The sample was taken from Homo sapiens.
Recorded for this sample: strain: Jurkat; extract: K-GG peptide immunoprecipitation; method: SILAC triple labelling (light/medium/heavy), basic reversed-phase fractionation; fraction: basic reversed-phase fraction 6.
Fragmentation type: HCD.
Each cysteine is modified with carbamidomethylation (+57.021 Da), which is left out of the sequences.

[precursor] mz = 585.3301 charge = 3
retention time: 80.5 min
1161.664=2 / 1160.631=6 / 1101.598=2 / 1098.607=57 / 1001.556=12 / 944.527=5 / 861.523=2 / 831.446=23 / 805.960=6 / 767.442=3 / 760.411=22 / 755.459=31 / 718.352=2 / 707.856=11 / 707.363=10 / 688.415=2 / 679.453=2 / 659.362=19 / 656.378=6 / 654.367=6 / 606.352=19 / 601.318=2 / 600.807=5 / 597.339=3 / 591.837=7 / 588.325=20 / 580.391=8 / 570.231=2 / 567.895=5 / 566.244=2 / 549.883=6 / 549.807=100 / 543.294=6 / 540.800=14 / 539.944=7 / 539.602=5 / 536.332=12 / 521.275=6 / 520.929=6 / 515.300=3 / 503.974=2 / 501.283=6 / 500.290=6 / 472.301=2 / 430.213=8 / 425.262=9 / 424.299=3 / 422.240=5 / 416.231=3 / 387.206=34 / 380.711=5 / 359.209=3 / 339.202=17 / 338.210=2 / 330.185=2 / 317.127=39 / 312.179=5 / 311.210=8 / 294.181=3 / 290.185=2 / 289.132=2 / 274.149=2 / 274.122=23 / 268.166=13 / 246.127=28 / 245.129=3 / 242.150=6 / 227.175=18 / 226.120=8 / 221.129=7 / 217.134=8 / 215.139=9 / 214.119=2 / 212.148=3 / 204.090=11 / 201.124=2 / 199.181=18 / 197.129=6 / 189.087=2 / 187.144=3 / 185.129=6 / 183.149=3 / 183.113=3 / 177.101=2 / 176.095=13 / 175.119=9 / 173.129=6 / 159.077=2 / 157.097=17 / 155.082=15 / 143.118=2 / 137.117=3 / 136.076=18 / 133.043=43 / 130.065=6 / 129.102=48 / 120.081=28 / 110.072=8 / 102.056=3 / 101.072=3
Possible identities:
* GVCLLIPGLATAYIHR: 0.99
Mods: only the fixed ones
Precursor mass error: -1.4 ppm
Matched intensity: 69%
Organism: Homo sapiens
Measured neutral mass: 1752.968 Da
Fragment assignments:
imm(H)	110.072
a2	129.102
imm(C(cam))	133.043
imm(Y)	136.076
PG internal	155.082
b2	157.097
y1	175.119
LA internal	185.129
LL-CO internal	199.181
LL internal	227.175
GLA internal	242.150
CL-CO internal	246.127
IPG internal	268.166
CL internal	274.122
a3	289.132
y2	312.179
b3	317.127
y5^2+	330.185
PGLA internal	339.202
y6^2+	380.711
CLL internal	387.206
y7^2+	416.231
y3	425.262
b4	430.213
CLLI internal	500.290
y9^2+	501.283
a5	515.300
y10-H2O^2+	540.800
b5	543.294
y10^2+	549.807
y4	588.325
y11-H2O^2+	597.339
y11^2+	606.352
b6	656.378
y5	659.362
y6	760.411
y7	831.446
y8	944.527
y9	1001.556
y10	1098.607